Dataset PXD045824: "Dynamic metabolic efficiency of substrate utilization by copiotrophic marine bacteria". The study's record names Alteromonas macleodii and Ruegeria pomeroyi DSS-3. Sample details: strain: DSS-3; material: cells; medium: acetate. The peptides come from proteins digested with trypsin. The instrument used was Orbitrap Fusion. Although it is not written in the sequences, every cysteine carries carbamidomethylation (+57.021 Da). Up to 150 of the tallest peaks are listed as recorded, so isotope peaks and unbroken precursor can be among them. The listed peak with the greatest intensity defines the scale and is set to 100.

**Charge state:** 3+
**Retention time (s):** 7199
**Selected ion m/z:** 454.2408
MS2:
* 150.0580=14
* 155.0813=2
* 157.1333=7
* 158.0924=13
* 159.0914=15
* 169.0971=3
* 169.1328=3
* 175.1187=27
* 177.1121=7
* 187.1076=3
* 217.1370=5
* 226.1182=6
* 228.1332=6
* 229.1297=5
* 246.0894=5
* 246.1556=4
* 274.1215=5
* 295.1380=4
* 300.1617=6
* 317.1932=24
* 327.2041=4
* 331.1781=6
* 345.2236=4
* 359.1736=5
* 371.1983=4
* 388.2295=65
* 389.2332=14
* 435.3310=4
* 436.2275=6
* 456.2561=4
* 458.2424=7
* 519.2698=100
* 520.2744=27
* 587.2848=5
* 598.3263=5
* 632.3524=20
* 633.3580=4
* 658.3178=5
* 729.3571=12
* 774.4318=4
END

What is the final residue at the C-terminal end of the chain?
Arginine [R].

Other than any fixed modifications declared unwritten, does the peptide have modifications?
No, there is none to report.

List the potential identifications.
1. MGGLVEAAIMAAAR | 99%

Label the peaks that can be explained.
| m/z | ion |
|---|---|
| 158.09 | y1-NH3 |
| 175.12 | y1 |
| 228.13 | internal GGL |
| 229.13 | y2-NH3 |
| 246.09 | b3 |
| 246.16 | y2 |
| 274.12 | internal MAA |
| 317.19 | y3 |
| 327.20 | internal GGLV |
| 331.18 | a4 |
| 359.17 | b4 |
| 388.23 | y4 |
| 389.23 | y4 isotope |
| 458.24 | b5 |
| 519.27 | y5 |
| 520.27 | y5 isotope |
| 587.28 | b6 |
| 632.35 | y6 |
| 633.36 | y6 isotope |
| 658.32 | b7 |
| 729.36 | b8 |
| 774.43 | y8 |

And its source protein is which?
Phosphate-specific transport system accessory protein PhoU (phoU, Q5LS18, Ruegeria pomeroyi), residues 24 to 37.

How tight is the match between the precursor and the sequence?
Calculated m/z: 454.2407; error: +0.2 ppm.

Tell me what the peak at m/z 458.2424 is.
For m/z 458.2424, the assignment is b5: the first 5 residues (MGGLV), charge 1+.

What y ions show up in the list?
y1, y2, y3, y4, y5, y6 and y8.